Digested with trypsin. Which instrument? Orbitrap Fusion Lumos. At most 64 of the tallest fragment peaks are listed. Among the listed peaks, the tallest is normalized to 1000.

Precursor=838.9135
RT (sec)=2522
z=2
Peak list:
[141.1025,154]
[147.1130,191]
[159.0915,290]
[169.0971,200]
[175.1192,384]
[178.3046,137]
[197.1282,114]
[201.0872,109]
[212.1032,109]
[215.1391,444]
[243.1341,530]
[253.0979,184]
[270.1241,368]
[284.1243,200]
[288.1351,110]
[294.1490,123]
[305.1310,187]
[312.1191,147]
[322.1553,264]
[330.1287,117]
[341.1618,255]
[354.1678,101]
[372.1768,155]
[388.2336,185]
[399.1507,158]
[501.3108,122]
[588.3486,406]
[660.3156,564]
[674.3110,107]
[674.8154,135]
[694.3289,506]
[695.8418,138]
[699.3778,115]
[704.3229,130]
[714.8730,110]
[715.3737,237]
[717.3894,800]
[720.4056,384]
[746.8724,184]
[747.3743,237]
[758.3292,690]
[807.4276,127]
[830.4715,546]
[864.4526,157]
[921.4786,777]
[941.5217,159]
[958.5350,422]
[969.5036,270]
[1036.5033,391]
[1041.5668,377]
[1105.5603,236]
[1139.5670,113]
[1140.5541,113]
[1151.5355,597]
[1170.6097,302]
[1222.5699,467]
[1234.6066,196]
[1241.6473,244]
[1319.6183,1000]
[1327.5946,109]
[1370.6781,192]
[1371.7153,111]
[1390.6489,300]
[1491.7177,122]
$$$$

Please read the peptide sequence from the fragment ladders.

From precursor m/z 838.9135 and charge 2+, the neutral mass comes to 1675.812 Da.

y series from the C-terminal end, starting value H2O + H+ (19.018):
y1 175.1192: +156.1014 = R
y3 388.2336: +213.1144 = possibly G + R, or N + V (order not shown)
y4 501.3108: +113.0772 = L/I
y5 588.3486: +87.0378 = S
y6 717.3894: +129.0408 = E
y7 830.4715: +113.0821 = L/I
y8 958.5350: +128.0635 = Q
y9 1105.5603: +147.0253 = M(+15.99)
y10 1234.6066: +129.0463 = E
Taking the last y ion from MH+ leaves 442.21 = a gap (residues unknown)

From the N-terminus, the b series, with one proton (1.007) as its origin:
b2 243.1341: +242.1268 = possibly E + L/I, or K + N (order not shown)
b3 372.1768: +129.0427 = E

b 372.1768 plus y 1234.6066 differs from the neutral mass plus two protons by 71.04 = A

Partial sequence: <242.1268>EAEM[+15.9949]QLESL<213.1144>R. Read L as L or I.

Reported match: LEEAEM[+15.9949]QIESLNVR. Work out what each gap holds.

242.1268 Da is LE, whose residues add up to 242.127.
213.1144 Da is NV, whose residues add up to 213.111.
Total: 1675.809 Da calculated, 1675.812 Da from the precursor.

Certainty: 0.99
Identified fragments:
175.1192 y1
388.2336 y3
501.3108 y4
588.3486 y5
717.3894 y6
830.4715 y7
958.5350 y8
1105.5603 y9
1234.6066 y10
243.1341 b2
372.1768 b3
699.3778 y6-H2O
941.5217 y8-NH3
1041.5668 y9-CH4SO
1170.6097 y10-CH4SO
1241.6473 y11-CH4SO
354.1678 b3-H2O
215.1391 a2
312.1191 int EEA-H2O
330.1287 int EEA